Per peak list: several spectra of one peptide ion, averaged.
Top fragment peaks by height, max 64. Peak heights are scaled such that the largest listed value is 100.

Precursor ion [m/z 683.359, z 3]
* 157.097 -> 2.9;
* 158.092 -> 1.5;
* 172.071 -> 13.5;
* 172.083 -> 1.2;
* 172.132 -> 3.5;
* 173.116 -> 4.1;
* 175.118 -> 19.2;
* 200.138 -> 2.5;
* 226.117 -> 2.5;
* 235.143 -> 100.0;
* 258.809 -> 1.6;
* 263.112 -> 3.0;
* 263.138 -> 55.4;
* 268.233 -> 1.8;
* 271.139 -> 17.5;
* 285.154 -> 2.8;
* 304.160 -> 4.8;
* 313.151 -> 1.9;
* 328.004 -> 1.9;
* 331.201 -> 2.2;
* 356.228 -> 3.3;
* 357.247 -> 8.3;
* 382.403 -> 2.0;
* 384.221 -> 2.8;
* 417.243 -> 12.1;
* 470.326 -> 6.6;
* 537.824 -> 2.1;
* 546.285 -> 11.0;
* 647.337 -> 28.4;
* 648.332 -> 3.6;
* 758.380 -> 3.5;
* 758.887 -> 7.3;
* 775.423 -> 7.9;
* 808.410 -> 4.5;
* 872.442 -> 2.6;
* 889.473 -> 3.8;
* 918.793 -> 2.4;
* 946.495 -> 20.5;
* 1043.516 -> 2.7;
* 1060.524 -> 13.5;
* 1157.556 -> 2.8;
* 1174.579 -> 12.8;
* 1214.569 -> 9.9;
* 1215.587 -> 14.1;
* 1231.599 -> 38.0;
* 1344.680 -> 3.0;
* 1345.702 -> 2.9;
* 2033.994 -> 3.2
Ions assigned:
175.118: y1
304.160: y2
417.243: y3
546.285: y4
647.337: y5
775.423: y6
889.473: y7
946.495: y8
1060.524: y9
1174.579: y10
1231.599: y11
158.092: y1-NH3
872.442: y7-NH3
1043.516: y9-NH3
1157.556: y10-NH3
1214.569: y11-NH3
157.097: int(VG)
172.071: int(GN)
235.143: int(VY-CO)
263.138: int(VY)
271.139: int(VGN)
648.332: y5 isotope
1215.587: y11-NH3 isotope
Call: KVYVGNRGNNGNKTELER
Confidence: secure, 99%
Modified residues: none
Molecular formula: C85H142N30O29
Stretches of unproven order: K1-R7

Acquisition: The sample comes from Mus musculus. Tandem mass spectra were obtained by HCD.